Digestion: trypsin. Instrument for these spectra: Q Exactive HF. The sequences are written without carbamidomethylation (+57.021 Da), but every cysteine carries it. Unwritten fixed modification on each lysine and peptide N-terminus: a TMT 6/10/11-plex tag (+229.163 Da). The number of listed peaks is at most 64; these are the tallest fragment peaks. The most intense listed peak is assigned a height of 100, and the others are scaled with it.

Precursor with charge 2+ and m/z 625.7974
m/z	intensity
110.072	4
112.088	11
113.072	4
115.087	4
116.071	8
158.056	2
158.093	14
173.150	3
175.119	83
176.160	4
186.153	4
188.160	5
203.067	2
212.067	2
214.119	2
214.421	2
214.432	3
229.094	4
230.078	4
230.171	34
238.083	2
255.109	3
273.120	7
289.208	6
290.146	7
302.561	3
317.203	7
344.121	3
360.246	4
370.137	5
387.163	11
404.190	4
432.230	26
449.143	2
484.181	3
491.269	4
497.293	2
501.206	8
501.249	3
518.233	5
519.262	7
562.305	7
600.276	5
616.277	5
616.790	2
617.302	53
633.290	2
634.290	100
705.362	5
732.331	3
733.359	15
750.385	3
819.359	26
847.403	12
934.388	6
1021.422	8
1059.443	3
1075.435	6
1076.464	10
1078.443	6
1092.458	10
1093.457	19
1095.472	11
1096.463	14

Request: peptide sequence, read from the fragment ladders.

The precursor ion (m/z 625.7974, charge 2+) has a neutral mass of 1249.580 Da.

Series: y; read from: C-terminus; start: water plus a proton (19.018):
y1 175.119: +156.101 = R
y2 290.146: +115.027 = D
y3 404.190: +114.044 = N
y4 518.233: +114.043 = N
y5 617.302: +99.069 = V
y6 732.331: +115.029 = D
y7 819.359: +87.028 = S
y8 934.388: +115.029 = D
From the end of the y ladder to the whole peptide (MH+): 316.20 = S with the terminal +229.16

b ladder (N-terminus first), start = proton (1.007):
b1 317.203: +316.196 = S with the terminal +229.16
b2 432.230: +115.027 = D
b3 519.262: +87.032 = S
b4 634.290: +115.028 = D
b5 733.359: +99.069 = V
b6 847.403: +114.044 = N
b8 1076.464: +229.061 = tentatively D + N, order unknown
From the end of the b ladder to the whole peptide (MH+, less water): 156.11 = R

We match the spectrum to SDSDVNNDR, calculated mass 1249.574 Da.

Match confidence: 99%
Fragment matches: Imm-R-NH3 = 112.088 | y_1-NH3 = 158.093 | y_1 = 175.119 | internal DS = 203.067 | internal VN = 214.119 | internal NN = 229.094 | internal ND = 230.078 | cleaved tag = 230.171 | y_2-NH3 = 273.120 | a_1 = 289.208 | y_2 = 290.146 | b_1 = 317.203 | internal NND = 344.121 | y_3-NH3 = 387.163 | y_3 = 404.190 | b_2 = 432.230 | a_3 = 491.269 | y_4-NH3 = 501.206 | b_3-H2O = 501.249 | y_4 = 518.233 | b_3 = 519.262 | y_5-NH3 = 600.276 | b_4-H2O = 616.277 | precursor-H2O^2 = 616.790 | y_5 = 617.302 | b_4 = 634.290 | a_5 = 705.362 | y_6 = 732.331 | b_5 = 733.359 | y_7 = 819.359 | b_6 = 847.403 | y_8 = 934.388 | b_8-NH3 = 1059.443 | b_8 = 1076.464